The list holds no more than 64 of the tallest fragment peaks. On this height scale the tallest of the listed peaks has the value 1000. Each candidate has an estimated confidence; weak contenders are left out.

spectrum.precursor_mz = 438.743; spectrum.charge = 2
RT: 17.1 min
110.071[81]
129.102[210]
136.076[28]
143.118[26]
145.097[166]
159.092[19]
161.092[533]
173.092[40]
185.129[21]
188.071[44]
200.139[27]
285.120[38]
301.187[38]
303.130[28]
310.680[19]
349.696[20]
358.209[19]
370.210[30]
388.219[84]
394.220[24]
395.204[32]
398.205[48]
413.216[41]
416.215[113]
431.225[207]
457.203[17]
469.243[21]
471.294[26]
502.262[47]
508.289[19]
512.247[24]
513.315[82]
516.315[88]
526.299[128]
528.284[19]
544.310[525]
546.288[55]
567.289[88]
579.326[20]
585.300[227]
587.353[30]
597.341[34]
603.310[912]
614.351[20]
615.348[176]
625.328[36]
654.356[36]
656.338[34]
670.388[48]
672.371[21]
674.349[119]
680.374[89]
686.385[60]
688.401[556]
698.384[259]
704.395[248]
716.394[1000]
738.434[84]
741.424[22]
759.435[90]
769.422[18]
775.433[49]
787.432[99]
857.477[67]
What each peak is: a2 = 145.097, y2 = 161.092, b2 = 173.092, int IA = 185.129, int AK = 200.139, b3 = 301.187, int SGTG = 303.130, b8-H2O(2+) = 349.696, b4-H2O = 370.210, b4 = 388.219, b9(2+) = 394.220, b6 = 546.288, b7-H2O = 585.300, b7 = 603.310, y8-H2O = 686.385, a8 = 688.401, b8-H2O = 698.384, y8 = 704.395, b8 = 716.394, a9 = 759.435, b9-H2O = 769.422, y9 = 775.433, b9 = 787.432
Proposed sequence: TAKSGTGIAA
Match confidence: high
Chemical formula: C36H65N11O14
Share of listed intensity explained: 62%
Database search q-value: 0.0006
From protein: V-type proton ATPase 16 kDa proteolipid subunit c (ATP6V0C, P27449)
Position in protein: 34-43
Taxon: Homo sapiens
Precursor neutral mass: 875.471 Da

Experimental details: Origin (species): Homo sapiens. Sample conditions: material: primary tumor tissue (colon); clinical group: colorectal adenocarcinoma; extract: HLA class I peptides (W6/32 immunoprecipitation). There was no protease digestion in this experiment. Spectra from Orbitrap Ascend.